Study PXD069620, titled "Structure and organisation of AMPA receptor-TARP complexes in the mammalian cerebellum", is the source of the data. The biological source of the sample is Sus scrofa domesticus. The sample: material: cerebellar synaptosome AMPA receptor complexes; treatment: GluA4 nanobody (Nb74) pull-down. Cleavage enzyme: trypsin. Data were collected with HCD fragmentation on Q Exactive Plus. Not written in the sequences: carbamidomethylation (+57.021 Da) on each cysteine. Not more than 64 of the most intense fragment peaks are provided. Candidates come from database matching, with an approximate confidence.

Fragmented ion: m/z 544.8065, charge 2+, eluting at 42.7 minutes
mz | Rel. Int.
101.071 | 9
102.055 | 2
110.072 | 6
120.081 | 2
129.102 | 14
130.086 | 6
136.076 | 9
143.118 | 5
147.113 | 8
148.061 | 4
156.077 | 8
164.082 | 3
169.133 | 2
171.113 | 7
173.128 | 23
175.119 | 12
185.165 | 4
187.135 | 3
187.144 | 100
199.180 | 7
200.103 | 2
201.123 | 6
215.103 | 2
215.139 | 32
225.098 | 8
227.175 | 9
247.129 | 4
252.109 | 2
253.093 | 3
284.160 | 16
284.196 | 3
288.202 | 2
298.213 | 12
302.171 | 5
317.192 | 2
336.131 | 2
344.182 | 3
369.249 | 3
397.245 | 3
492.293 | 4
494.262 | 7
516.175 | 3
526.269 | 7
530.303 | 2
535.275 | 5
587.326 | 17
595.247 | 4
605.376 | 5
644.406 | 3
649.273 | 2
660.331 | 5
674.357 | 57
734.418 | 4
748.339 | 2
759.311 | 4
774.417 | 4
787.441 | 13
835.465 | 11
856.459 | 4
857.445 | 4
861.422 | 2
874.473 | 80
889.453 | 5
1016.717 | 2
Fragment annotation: 175.12 -> y1, 288.20 -> y2, 530.30 -> y4, 587.33 -> y5, 674.36 -> y6, 787.44 -> y7, 874.47 -> y8, 215.14 -> b2, 302.17 -> b3, 856.46 -> y8-18, 857.45 -> y8-17, 284.16 -> b3-18, 397.25 -> b4-18, 187.14 -> a2, 173.13 -> internal LS-28, 201.12 -> internal LS, 101.07 -> imm(Q)
Putative peptide: TLSISGNQLR (prob. 99%)
Chemical formula: C45H81N15O16; Calculated monoisotopic mass: 1087.5986 Da; Intensity explained: 63%; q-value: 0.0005; Neutral mass: 1087.598 Da; Residues whose order the peaks leave open: T1-L2, N7-Q8